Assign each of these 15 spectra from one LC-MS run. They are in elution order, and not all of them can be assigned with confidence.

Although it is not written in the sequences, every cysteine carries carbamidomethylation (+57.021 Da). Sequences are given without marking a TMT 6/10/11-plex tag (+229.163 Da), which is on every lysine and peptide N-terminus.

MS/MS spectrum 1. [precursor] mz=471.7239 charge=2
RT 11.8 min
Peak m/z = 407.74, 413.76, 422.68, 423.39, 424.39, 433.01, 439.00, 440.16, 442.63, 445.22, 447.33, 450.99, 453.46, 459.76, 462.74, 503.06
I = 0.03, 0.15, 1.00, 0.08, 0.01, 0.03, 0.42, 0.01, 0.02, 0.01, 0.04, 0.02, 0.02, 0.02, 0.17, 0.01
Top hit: unassigned

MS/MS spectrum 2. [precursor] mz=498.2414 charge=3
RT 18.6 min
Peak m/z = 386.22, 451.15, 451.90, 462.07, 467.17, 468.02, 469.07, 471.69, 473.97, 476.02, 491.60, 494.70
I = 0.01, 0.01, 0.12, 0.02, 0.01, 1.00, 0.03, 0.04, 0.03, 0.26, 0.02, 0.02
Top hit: unidentified

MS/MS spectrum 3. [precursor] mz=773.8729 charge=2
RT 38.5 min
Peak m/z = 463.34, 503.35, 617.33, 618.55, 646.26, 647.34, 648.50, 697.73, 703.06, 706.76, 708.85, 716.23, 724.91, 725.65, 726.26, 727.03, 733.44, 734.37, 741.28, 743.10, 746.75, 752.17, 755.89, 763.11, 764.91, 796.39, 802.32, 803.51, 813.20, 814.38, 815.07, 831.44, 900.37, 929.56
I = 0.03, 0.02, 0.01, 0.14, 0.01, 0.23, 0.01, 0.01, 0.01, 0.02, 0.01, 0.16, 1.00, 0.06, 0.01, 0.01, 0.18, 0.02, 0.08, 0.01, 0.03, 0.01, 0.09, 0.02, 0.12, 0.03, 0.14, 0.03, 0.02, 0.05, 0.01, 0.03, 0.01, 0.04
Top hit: no confident match

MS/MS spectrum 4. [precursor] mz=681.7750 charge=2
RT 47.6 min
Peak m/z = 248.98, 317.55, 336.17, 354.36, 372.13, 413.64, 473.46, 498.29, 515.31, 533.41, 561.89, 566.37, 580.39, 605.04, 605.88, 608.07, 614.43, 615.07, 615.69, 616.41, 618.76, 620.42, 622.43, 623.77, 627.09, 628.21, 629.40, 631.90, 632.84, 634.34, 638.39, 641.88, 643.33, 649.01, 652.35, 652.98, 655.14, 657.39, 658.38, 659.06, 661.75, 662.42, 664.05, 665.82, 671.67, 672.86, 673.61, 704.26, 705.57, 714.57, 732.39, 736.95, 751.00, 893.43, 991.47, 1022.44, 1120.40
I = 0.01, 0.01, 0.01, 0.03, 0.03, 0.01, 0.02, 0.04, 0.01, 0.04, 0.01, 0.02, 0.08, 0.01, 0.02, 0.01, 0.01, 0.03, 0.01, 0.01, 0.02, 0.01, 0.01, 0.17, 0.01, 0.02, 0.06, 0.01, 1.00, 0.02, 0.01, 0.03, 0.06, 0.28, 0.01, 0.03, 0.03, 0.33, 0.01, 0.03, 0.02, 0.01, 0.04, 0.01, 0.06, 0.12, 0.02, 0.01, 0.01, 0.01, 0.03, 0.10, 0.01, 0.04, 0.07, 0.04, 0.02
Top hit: SFS(ph)SSADEHS
Conf.: 0.30
Other possibilities: SFSSS(ph)ADEHS [0.25]; S(ph)FSSSADEHS [0.15]
The peaks do not settle the modification site.
Matched peaks (best match):
- y3, 372.13
- b3-H3PO4, 533.41
- b9-H3PO4++, 580.39
- b4-H3PO4, 620.42
- b9++, 629.40
- prec-H3PO4++, 632.84
- prec-H2O++, 672.86
- y7, 732.39
- b7-H3PO4, 893.43
- b7, 991.47
- b8-H3PO4, 1022.44
- b8, 1120.40

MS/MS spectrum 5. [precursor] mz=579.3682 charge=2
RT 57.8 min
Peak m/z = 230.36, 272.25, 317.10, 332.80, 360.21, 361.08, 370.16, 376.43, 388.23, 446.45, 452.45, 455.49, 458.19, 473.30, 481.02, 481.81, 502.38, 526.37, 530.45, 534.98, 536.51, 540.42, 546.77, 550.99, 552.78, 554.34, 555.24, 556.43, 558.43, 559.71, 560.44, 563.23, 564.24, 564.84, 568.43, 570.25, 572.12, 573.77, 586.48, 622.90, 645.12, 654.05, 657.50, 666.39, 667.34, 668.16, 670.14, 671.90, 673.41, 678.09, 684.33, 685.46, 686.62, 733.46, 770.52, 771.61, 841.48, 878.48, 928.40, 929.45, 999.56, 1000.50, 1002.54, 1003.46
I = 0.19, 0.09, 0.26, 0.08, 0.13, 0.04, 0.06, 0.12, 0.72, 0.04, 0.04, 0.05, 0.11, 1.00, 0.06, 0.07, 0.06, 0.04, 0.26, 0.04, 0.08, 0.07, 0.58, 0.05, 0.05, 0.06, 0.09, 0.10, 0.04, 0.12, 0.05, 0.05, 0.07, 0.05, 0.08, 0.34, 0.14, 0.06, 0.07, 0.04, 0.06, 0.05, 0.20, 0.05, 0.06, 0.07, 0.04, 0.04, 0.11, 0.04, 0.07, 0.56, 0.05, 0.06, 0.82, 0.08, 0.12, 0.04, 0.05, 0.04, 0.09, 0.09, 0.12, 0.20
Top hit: SAPSIPK
Conf.: 0.95
Other possibilities: none
Modifications: only the fixed ones | Mass error: -0.3 ppm | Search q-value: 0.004 | Organism: Mus musculus
Matched peaks:
- b1, 317.10
- a2, 360.21
- b2-H2O, 370.16
- b2, 388.23
- y2, 473.30
- b4-H2O, 554.34
- y3-H2O, 568.43
- prec-H2O++, 570.25
- y3, 586.48
- b5-H2O, 667.34
- y4, 673.41
- b5, 685.46
- b5 M+1, 686.62
- y5, 770.52
- y5 M+1, 771.61
- y6, 841.48

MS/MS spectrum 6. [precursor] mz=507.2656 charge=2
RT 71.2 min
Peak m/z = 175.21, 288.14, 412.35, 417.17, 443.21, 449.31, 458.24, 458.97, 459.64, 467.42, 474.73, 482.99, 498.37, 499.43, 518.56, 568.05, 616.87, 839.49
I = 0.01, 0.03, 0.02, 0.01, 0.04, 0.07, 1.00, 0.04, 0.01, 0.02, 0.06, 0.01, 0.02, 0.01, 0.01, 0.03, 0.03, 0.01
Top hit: unknown

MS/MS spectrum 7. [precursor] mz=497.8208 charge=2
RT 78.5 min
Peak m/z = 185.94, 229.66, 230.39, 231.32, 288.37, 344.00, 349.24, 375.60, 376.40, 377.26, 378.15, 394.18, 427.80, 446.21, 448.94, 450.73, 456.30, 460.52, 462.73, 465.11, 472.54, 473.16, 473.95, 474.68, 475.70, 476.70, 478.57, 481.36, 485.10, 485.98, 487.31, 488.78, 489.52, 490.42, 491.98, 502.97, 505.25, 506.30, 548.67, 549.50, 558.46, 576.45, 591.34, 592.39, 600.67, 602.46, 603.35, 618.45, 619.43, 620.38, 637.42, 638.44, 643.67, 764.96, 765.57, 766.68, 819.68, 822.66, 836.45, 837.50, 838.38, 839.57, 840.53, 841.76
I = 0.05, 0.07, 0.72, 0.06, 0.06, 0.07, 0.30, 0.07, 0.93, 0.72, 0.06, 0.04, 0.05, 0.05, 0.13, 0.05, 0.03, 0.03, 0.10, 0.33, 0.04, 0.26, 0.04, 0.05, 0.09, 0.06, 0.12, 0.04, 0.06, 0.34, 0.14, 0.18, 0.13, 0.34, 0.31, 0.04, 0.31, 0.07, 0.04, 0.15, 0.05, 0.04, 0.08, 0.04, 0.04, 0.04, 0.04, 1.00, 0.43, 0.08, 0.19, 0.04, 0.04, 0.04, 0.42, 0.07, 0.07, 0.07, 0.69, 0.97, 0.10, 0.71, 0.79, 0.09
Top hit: unidentified

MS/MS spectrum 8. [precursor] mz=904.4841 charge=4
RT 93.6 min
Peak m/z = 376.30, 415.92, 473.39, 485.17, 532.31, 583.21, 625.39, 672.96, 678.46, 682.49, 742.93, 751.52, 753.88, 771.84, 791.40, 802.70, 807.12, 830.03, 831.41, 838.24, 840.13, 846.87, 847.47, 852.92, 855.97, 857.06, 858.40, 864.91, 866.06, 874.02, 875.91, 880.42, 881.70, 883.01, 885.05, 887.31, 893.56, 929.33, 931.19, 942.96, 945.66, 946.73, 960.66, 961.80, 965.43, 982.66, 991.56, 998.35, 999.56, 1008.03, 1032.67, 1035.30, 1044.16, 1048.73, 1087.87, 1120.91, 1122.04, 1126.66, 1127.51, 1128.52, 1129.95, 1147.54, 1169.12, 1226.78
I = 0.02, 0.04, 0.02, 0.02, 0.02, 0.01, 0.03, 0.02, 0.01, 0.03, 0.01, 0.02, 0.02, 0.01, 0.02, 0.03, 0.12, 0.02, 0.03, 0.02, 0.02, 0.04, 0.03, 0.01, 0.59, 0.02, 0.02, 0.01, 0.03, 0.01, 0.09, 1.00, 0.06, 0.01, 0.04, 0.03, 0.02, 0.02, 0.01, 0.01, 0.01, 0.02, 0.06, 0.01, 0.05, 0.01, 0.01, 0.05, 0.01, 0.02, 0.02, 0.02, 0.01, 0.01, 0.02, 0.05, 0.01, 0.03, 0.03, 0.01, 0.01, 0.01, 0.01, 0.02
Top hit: unknown

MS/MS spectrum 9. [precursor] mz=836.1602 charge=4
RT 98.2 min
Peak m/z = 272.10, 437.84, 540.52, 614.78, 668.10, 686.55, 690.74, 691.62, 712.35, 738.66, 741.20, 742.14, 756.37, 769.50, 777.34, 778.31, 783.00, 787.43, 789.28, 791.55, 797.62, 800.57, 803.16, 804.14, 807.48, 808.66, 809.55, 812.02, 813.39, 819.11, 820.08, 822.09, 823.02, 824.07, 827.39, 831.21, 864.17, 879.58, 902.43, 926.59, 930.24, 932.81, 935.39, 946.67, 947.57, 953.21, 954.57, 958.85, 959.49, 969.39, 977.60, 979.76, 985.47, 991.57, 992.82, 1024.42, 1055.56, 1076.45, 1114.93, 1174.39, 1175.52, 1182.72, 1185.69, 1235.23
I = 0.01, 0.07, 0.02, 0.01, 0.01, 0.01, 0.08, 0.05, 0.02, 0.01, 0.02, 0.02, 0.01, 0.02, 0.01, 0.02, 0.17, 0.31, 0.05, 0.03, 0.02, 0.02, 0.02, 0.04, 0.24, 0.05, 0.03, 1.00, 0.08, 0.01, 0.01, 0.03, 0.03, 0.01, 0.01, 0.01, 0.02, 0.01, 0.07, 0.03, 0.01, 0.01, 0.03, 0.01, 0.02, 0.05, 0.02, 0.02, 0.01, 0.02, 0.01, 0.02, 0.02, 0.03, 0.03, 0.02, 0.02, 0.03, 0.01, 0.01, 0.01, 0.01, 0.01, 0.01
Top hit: unknown

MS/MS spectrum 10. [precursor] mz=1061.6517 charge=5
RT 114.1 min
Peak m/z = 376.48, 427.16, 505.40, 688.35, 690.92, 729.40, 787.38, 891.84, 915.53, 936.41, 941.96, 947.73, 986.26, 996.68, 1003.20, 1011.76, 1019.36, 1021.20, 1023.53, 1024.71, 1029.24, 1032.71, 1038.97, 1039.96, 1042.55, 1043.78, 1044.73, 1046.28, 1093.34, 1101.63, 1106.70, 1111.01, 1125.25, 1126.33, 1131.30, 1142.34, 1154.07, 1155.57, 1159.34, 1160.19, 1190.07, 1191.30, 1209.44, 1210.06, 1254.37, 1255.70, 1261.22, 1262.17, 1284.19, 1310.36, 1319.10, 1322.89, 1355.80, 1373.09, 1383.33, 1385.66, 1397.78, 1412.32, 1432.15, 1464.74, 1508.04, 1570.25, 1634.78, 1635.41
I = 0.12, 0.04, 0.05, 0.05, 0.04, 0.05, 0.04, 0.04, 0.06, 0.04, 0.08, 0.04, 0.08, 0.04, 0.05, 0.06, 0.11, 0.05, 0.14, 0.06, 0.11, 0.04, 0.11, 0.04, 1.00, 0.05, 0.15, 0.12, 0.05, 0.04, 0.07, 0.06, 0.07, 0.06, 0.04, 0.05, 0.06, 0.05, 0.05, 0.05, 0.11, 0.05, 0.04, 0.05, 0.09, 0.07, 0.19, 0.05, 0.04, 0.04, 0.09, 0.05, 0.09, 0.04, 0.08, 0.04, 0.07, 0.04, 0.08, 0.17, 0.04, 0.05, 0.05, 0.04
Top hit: none found

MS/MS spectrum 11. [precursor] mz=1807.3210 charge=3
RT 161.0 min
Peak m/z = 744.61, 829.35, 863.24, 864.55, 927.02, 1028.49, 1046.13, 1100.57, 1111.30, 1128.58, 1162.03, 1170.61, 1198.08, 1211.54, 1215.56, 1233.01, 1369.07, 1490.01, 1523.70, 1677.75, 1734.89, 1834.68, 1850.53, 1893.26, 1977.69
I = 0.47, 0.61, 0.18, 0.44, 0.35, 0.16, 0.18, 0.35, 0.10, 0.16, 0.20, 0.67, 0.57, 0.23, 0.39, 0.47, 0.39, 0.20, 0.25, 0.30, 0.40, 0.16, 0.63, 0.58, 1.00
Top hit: unassigned

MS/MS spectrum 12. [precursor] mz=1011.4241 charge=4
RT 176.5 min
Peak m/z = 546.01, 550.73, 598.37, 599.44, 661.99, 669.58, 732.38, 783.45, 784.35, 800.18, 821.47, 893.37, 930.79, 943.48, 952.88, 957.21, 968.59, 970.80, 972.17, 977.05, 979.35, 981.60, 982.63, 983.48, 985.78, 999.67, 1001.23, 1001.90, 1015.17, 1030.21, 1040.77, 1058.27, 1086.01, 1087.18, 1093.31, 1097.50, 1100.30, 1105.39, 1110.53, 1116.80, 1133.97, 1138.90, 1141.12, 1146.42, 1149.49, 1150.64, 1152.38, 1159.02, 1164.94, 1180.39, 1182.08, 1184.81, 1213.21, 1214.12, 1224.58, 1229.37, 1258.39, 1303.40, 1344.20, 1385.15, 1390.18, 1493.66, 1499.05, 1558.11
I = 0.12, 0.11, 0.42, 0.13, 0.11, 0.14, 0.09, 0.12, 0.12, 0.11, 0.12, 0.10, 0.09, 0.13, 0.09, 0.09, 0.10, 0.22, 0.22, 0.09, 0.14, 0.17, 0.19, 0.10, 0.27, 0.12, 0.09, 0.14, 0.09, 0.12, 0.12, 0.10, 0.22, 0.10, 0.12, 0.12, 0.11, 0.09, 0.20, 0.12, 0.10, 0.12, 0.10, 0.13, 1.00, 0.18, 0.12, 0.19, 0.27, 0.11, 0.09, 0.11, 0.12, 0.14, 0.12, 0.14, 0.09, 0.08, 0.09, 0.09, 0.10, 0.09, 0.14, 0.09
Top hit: unknown

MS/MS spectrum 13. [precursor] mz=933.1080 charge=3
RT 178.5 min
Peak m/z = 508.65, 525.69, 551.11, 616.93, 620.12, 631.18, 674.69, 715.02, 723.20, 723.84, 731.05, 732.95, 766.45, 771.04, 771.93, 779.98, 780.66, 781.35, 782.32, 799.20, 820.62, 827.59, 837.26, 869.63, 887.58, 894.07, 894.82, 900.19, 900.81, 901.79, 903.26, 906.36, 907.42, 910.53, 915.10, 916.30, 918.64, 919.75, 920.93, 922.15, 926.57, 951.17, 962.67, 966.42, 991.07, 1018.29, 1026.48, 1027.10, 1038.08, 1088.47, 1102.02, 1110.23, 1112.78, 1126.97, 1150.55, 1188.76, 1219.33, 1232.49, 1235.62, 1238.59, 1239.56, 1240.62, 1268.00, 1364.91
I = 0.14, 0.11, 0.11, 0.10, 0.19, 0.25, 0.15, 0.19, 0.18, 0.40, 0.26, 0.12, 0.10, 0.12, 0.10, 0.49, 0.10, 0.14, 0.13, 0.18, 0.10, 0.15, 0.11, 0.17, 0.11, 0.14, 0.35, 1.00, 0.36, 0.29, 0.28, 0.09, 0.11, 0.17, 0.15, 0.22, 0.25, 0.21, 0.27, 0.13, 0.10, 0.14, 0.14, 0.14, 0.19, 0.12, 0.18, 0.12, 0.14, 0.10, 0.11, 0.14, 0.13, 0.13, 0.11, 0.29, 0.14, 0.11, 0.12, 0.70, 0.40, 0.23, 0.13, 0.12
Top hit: no confident match

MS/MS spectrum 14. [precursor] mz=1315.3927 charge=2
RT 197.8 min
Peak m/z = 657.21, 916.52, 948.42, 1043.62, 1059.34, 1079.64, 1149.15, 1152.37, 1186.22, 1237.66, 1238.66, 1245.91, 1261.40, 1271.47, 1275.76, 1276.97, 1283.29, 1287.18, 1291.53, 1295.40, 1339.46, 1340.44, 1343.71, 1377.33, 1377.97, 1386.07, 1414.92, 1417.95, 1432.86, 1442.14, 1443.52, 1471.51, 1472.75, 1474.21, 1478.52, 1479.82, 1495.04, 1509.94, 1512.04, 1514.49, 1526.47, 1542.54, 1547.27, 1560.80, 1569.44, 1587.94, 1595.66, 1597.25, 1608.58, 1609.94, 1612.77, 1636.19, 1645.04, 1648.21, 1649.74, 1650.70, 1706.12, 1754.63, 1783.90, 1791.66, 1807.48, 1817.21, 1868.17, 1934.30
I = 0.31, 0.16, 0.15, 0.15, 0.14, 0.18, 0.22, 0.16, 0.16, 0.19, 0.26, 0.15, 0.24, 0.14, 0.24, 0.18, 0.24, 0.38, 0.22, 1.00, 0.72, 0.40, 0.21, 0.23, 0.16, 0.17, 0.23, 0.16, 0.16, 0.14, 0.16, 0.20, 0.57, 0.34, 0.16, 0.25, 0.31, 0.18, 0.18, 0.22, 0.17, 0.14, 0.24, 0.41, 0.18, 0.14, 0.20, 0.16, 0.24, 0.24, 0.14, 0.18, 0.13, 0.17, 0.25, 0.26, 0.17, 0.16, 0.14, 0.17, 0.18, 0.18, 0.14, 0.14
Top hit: no confident match

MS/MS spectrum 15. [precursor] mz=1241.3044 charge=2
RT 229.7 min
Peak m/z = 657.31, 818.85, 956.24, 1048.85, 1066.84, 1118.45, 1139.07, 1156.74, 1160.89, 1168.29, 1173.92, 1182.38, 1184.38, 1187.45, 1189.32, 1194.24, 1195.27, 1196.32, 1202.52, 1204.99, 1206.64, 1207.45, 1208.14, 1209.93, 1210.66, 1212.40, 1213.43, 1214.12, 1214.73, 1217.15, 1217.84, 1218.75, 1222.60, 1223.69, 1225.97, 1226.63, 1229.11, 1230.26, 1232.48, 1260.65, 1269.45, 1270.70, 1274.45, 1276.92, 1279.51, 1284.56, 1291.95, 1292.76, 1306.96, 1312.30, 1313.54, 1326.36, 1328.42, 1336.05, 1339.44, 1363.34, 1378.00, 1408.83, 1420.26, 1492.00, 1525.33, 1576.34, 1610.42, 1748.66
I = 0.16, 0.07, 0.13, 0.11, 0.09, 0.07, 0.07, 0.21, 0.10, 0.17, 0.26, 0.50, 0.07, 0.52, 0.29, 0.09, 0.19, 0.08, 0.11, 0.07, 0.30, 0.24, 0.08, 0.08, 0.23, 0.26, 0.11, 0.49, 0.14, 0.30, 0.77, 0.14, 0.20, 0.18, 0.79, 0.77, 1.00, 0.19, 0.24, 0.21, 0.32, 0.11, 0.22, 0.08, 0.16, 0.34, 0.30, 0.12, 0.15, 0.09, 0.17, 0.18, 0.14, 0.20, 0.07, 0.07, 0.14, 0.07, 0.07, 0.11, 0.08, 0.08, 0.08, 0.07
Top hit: not identified

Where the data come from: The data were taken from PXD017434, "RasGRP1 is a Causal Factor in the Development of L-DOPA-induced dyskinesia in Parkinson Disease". Biological source: Mus musculus. The study asks how striatal RasGRP1 contributes to L-DOPA-induced dyskinesia in a 6-hydroxydopamine lesioned mouse model of Parkinson disease. Striatum from wild type and RasGRP1 knockout mice treated with L-DOPA was analysed by TMT-labelled phosphoproteomics, with both genotypes multiplexed in each plex. Striatum lysed in RIPA, acetone precipitated, reduced/alkylated, trypsin digested, TMT labelled and pooled; phosphopeptides enriched with Fe-NTA; nanoLC on PepMap C18 (240 min gradient), Orbitrap Fusion SPS-MS3. Conditions of this sample: material: striatum; treatment: L-DOPA; extract: phosphopeptide enrichment (Fe-NTA). Protein digestion was performed with trypsin. Instrument used: Orbitrap Fusion. Fragmentation used: CID. Fragments were measured at unit resolution, so match them within 0.5 m/z.